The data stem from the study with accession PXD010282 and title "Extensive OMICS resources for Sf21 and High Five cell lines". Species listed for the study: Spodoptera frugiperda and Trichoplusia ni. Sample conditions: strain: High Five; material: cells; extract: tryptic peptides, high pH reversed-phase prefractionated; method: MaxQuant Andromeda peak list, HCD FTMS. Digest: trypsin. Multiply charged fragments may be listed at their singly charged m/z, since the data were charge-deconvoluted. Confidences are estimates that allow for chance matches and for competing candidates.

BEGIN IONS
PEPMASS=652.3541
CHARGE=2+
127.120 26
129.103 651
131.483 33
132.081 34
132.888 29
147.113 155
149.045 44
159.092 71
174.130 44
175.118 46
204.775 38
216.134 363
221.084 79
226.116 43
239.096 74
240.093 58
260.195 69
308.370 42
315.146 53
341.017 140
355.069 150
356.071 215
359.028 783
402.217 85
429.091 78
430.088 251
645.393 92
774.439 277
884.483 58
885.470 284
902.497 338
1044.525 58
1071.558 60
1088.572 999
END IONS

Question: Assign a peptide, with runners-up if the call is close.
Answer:
1. SKWQESGLQLK [99%]

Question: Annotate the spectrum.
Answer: 129.103 (y_1-H2O); 147.113 (y_1); 159.092 (W immonium); 216.134 (b_2); 260.195 (y_2); 315.146 (WQ internal); 402.217 (b_3); 645.393 (y_6); 774.439 (y_7); 884.483 (y_8-H2O); 885.470 (y_8-NH3); 902.497 (y_8); 1044.525 (b_9); 1071.558 (y_9-NH3); 1088.572 (y_9)